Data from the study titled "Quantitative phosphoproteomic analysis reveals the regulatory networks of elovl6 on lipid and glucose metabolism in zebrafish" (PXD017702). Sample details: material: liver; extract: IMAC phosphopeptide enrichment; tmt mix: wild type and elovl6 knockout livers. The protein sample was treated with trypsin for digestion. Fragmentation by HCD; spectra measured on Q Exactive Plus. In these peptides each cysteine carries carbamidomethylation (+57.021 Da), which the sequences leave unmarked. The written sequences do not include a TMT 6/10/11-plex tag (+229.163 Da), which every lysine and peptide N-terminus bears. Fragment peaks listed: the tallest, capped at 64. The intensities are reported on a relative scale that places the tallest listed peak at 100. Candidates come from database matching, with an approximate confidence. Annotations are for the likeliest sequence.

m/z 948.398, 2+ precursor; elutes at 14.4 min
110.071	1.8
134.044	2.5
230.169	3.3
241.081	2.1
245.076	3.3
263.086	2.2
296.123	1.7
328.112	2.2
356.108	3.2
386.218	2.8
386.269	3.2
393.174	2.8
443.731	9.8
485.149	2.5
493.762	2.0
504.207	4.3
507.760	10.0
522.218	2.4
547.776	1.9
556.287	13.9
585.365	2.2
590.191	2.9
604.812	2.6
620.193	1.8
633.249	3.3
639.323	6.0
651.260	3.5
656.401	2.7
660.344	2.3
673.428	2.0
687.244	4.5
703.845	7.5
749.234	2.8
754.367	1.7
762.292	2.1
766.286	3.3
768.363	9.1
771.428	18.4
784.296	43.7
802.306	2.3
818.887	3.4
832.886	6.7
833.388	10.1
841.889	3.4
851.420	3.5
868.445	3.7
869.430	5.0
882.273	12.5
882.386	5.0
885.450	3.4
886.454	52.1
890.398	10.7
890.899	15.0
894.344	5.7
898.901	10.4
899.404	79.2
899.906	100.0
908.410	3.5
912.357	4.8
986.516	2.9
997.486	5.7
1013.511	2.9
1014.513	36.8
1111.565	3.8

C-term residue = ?
Aspartate, D.

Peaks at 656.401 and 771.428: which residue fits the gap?
A gap of 115.027 fits aspartate (D), residue mass 115.027.

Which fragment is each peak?
* 134.04 = y(1) +D
* 263.09 = y(2) +E
* 882.27 = y(7)
* 386.27 = b(1) +R
* 585.37 = b(3) +QA
* 656.40 = b(4) +A
* 771.43 = b(5) +D
* 886.45 = b(6) +D
* 1014.51 = b(7) +Q
* 507.76 = b(7)++
* 1111.57 = b(8) +P
* 556.29 = b(8)++
* 604.81 = b(9)++ +P
* 245.08 = y(2)-H2O
* 590.19 = y(5)-H3PO4
* 687.24 = y(6)-H3PO4
* 784.30 = y(7)-H3PO4
* 912.36 = y(8)-H3PO4
* 868.45 = b(6)-H2O
* 869.43 = b(6)-NH3
* 997.49 = b(7)-NH3
* 547.78 = b(8)-NH3++
* 639.32 = b(10)-H3PO4++
* 703.85 = b(11)-H3PO4++
* 768.36 = b(12)-H3PO4++
* 832.89 = b(13)-H3PO4++
* 986.52 = a(7)
* 899.40 = p-H3PO4++
* 620.19 = int. PPS(ph)EE
* 749.23 = int. PPS(ph)EEE
* 230.17 = whole tag
* 833.39 = b(13)-H3PO4++ M+1
* 899.91 = p-H3PO4++ M+1

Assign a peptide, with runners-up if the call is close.
RQAADDQPPS(ph)EEED
Est. probability: 99%
Competing matches: n/a

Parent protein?
E3 ubiquitin-protein ligase RNF113A (rnf113a, Q6DRF0), residues 308 to 321.